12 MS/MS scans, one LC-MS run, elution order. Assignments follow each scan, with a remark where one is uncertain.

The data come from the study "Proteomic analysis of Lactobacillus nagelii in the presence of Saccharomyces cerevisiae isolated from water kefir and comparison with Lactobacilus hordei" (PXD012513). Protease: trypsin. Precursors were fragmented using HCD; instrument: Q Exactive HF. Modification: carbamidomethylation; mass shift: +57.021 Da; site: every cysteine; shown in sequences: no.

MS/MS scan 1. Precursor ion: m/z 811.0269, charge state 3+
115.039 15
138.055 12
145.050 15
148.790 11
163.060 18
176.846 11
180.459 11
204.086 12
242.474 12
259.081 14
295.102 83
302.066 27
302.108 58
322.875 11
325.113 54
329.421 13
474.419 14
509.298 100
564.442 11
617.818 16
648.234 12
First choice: no confident match
Measured neutral mass: 2430.059 Da

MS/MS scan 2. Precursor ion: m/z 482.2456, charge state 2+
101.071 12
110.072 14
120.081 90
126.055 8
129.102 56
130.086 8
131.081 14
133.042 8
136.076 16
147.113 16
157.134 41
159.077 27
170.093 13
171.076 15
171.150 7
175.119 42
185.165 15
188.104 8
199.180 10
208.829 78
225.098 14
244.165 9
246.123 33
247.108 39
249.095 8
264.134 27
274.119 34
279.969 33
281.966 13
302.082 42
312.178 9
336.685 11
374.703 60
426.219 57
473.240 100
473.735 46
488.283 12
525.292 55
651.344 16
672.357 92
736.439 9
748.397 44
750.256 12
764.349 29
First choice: none found
Measured neutral mass: 962.477 Da

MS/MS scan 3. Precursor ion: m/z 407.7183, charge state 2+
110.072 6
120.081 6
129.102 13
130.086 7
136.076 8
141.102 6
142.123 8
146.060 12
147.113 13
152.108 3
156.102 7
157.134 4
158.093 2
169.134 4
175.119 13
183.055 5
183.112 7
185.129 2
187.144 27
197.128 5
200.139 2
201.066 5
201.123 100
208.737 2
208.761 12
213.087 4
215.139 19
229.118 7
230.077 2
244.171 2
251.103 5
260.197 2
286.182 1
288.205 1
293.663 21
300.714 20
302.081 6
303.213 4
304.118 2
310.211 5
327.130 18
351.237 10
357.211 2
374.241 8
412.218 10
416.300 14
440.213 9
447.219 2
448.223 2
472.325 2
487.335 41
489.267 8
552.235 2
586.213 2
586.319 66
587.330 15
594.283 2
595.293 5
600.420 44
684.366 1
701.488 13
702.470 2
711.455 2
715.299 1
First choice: DIPDNLK [85%]
Elemental formula: C35H59N9O13 | Matched intensity: 41% | Species: Liquorilactobacillus hordei | Measured neutral mass: 813.422 Da | Order not fixed by the main ion series: D1-I2
Ion assignments: y1-H2O = 129.102, y1-NH3 = 130.086, y1 = 147.113, a2 = 201.123, b2 = 229.118, y2 = 260.197, y5++ = 293.663, int(PDN) = 327.130, y3-NH3 = 357.211, y3 = 374.241, int(IPDN) = 440.213, y4 = 489.267, y5 = 586.319

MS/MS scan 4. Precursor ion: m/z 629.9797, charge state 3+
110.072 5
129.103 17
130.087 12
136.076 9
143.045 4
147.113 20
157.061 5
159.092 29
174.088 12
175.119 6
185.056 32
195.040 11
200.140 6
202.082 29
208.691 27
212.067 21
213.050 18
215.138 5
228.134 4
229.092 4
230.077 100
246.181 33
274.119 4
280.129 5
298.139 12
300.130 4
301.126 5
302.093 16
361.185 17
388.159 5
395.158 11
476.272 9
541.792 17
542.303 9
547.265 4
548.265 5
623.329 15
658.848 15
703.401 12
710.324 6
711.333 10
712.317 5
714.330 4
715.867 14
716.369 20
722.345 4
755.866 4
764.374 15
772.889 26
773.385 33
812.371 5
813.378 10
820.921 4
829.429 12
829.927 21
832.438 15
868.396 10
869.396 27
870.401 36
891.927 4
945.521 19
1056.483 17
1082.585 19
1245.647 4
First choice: DNLNNAYHLENLTEVK via the M+1 peak [90%]
Elemental formula: C81H127N23O29 | Matched intensity: 61% | Measured neutral mass: 1886.917 Da (M+1 peak) | Order not fixed by the main ion series: D1-N2, N11-L12, T13-E14
Ion assignments: H immonium = 110.072, y1-H2O = 129.103, y1-NH3 = 130.087, Y immonium = 136.076, y1 = 147.113, int(NL-CO) = 200.140, a2 = 202.082, b2-H2O = 212.067, b2-NH3 = 213.050, int(LT) = 215.138, int(NL) = 228.134, int(NN) = 229.092, b2 = 230.077, y2 = 246.181, int(NNA) = 300.130, y4 = 476.272, y9++ = 541.792, y10++ = 623.329, y11++ = 658.848, y6 = 703.401, y12++ = 715.867, y12++ isotope = 716.369, y13-NH3++ = 764.374, y13++ = 772.889, y13++ isotope = 773.385, b14-H2O++ = 812.371, y14-NH3++ = 820.921, y14++ = 829.429, y14++ isotope = 829.927, y7 = 832.438, y8 = 945.521, y9 = 1082.585, y10 = 1245.647

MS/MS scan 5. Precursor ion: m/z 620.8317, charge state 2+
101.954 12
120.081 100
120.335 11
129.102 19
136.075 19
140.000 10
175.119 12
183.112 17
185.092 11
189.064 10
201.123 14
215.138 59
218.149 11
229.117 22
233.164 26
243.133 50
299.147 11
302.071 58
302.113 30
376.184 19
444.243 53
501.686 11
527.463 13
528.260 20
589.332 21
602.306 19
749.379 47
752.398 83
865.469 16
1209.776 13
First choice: LDFIYNQTVK [90%]
Elemental formula: C58H89N13O17 | Matched intensity: 38% | Species: Liquorilactobacillus hordei | Measured neutral mass: 1239.649 Da | Order not fixed by the main ion series: L1-D2, N6-K10
Ion assignments: F immonium = 120.081, y1-H2O = 129.102, Y immonium = 136.075, a2 = 201.123, b2 = 229.117, b3 = 376.184, y5 = 589.332, y6 = 752.398, y7 = 865.469

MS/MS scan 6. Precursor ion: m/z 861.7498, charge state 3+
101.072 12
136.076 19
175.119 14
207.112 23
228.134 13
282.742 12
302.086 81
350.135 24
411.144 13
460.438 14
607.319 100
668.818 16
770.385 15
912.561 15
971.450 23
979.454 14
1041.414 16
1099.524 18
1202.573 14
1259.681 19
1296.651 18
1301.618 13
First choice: not identified
Measured neutral mass: 2582.228 Da

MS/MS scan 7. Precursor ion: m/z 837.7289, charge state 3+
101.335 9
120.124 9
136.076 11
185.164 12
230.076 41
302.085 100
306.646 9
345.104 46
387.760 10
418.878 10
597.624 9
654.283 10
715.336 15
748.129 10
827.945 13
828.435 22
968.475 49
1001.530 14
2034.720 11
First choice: no confident match
Measured neutral mass: 2510.165 Da

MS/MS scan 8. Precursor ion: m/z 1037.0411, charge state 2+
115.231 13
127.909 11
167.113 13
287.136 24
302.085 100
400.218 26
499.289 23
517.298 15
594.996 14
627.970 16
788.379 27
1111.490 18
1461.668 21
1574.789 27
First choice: TANIVLDCINQSNIQIEK [60%]
Measured neutral mass: 2072.068 Da
Ion assignments: b3 = 287.136, b4 = 400.218, b5 = 499.289, y4 = 517.298, y13 = 1574.789

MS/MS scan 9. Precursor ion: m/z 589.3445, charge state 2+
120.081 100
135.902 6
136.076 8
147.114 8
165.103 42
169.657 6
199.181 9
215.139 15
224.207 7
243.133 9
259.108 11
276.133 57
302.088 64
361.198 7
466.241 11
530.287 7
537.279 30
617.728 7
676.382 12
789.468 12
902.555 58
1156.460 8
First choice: FQLLDTSIIK [90%]
Elemental formula: C55H92N12O16 | Matched intensity: 52% | Species: Liquorilactobacillus hordei | Measured neutral mass: 1176.674 Da | Order not fixed by the main ion series: F1-Q2, D5-I9
Ion assignments: F immonium = 120.081, y1 = 147.114, b2-NH3 = 259.108, b2 = 276.133, y6 = 676.382, y7 = 789.468, y8 = 902.555

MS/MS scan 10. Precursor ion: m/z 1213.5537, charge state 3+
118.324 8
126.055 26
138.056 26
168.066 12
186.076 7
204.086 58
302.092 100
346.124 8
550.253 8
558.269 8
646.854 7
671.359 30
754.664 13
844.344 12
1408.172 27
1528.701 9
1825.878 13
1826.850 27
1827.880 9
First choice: unidentified
Measured neutral mass: 3637.639 Da

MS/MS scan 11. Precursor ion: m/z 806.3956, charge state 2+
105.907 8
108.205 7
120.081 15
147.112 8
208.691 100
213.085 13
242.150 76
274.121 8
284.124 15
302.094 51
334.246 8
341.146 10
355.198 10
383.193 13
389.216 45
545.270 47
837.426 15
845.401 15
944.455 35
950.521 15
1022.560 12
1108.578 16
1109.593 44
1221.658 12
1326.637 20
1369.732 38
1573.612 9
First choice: unknown
Measured neutral mass: 1610.777 Da

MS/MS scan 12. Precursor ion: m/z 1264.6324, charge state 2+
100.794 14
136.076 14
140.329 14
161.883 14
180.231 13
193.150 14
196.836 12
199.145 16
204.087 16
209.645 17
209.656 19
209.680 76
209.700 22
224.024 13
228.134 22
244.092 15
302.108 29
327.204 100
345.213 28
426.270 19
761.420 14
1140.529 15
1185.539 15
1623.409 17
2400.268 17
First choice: unassigned
Measured neutral mass: 2527.250 Da